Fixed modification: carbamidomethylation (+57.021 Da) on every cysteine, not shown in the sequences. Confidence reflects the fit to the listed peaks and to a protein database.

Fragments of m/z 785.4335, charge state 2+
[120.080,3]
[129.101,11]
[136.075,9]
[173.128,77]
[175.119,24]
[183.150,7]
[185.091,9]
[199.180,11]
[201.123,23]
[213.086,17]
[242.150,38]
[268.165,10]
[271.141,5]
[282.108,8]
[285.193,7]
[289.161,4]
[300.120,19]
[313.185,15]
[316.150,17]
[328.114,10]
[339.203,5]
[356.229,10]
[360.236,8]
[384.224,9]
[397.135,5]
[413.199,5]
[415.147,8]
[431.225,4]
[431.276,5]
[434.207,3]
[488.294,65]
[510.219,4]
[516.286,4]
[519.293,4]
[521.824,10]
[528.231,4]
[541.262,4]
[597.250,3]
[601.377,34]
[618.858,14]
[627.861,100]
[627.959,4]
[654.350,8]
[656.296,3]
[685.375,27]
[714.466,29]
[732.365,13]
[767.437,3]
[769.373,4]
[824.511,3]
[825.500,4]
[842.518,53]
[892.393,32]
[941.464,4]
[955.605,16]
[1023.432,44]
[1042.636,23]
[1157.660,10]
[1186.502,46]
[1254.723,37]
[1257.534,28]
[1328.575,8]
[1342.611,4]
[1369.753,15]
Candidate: SIDPDSIQLIGAGKR, 99%
Modified residues: none; Chemical formula: C67H116N20O23; Mass error: +0.1 ppm; Explained intensity: 69%; Protein's organism: Toxoplasma gondii; Measured neutral mass: 1568.852 Da
Matched peaks:
ion	m/z
a2	173.128
y1	175.119
internal DP-CO	185.091
b2	201.123
internal DP	213.086
internal IQ	242.150
internal PDS-H2O	282.108
internal PDS	300.120
b3	316.150
internal DPD	328.114
y3	360.236
b4	413.199
internal DPDS	415.147
y4	431.276
y5	488.294
b5-H2O	510.219
y10 2+	521.824
b5	528.231
internal PDSIQ	541.262
b6-H2O	597.250
y6	601.377
y12-H2O 2+	618.858
y12 2+	627.861
internal PDSIQL	654.350
y13 2+	685.375
y7	714.466
y8-NH3	825.500
y8	842.518
y9	955.605
y10	1042.636
y11	1157.660
y12	1254.723
y13	1369.753

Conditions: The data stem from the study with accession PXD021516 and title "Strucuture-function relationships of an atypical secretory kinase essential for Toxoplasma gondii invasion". The sample was obtained from Toxoplasma gondii GT1. The protease here was trypsin. Measured on Q Exactive Plus.